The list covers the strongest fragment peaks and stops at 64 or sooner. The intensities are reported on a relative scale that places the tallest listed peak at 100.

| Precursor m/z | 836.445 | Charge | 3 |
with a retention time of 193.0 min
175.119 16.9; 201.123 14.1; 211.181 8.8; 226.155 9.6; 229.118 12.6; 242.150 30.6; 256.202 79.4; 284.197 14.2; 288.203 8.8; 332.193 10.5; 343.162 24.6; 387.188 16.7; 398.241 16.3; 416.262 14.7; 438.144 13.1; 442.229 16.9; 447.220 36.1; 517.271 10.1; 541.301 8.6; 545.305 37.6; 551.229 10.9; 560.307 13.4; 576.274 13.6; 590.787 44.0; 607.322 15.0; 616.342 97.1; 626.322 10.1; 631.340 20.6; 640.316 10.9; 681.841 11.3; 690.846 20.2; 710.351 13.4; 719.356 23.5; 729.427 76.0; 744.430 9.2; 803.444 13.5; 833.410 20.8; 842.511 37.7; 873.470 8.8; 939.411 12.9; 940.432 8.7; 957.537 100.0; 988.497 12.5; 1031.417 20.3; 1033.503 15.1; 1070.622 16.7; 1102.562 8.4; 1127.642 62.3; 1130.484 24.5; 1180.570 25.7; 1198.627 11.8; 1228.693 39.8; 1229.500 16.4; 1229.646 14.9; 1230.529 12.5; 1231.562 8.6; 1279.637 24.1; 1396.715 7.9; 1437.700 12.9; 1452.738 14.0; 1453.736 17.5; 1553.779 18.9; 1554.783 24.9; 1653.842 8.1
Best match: IQVEHPVTEM(+15.99)VTGIDLIAEQLR
Confidence in the match: 0.99
Explained intensity: 60%; Backbone bonds with an ion: 16 of 21; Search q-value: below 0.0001
Identified fragments: 957.537: y8, 616.342: y5, 729.427: y6, 1127.642: y10, 590.787: b10^2, 1228.693: y11, 842.511: y7, 545.305: y4, 242.150: b2, 1180.570: b10, 1279.637: b11, 719.356: b13^2, 833.410: b15^2, 690.846: b12^2, 175.119: y1, 442.229: internal IAEQ, 387.188: internal TGID, 1070.622: y9, 607.322: b5, 416.262: y3, 201.123: internal VT, 803.444: b7, 710.351: b13-18^2, 1437.700: b13, 229.118: internal VE, 681.841: b12-18^2, 640.316: b11^2, 517.271: b9^2, 288.203: y2

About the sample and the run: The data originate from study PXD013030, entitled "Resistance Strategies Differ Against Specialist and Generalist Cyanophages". Conditions of this sample: organism: Synechococcus; treatment: cyanophage infection. Digested with trypsin. Fragmentation was carried out by HCD, with Q Exactive as the instrument.